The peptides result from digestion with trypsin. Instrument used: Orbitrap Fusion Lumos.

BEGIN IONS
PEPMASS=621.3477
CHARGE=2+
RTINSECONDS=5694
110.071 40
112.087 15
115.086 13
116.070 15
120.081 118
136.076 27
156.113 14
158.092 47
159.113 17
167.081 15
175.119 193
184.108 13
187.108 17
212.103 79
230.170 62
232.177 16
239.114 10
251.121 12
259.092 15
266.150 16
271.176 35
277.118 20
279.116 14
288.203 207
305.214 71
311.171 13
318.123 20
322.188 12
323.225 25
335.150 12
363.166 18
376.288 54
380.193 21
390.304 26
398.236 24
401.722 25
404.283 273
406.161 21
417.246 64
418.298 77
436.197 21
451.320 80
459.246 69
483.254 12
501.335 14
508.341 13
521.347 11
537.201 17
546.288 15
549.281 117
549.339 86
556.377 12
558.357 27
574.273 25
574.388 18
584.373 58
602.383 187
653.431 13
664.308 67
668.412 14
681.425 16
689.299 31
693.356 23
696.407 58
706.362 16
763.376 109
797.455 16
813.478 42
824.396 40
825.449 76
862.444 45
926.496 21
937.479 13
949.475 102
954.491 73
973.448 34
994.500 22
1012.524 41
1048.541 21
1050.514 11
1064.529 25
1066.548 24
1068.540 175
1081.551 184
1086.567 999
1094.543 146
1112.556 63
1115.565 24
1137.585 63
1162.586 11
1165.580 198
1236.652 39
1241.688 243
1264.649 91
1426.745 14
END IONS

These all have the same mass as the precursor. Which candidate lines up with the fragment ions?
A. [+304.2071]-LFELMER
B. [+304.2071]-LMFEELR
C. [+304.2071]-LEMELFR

Choose B, [+304.2071]-LMFEELR.

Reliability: firm, 99%
Marked peaks:
m/z 1241.69: precursor
m/z 288.20: y(2)
m/z 175.12: y(1)
m/z 120.08: immonium F
m/z 549.34: b(2)
m/z 418.30: b(1)
m/z 825.45: b(4)
m/z 954.49: b(5)
m/z 305.21: intact tag
m/z 417.25: y(3)
m/z 696.41: b(3)
m/z 158.09: y(1)-NH3
m/z 824.40: y(6)
m/z 271.18: y(2)-NH3
m/z 390.30: a(1)
m/z 693.36: y(5)
m/z 926.50: a(5)
m/z 406.16: internal FEE
m/z 537.20: internal MFEE
m/z 797.46: a(4)
m/z 112.09: immonium R-NH3
m/z 546.29: y(4)
m/z 668.41: a(3)
m/z 521.35: a(2)
Probable second peptide in the scan: [+304.2071]-VPTPNVSVVDLTC[+57.0215]R (3+), giving y(2) 335.15, y(3) 436.20, b(2) 501.34, y(4) 549.28, b(3) 602.38, y(5) 664.31, y(6) 763.38, b(5) 813.48, y(7) 862.44, y(8) 949.48, y(9) 1048.54, y(10) 1162.59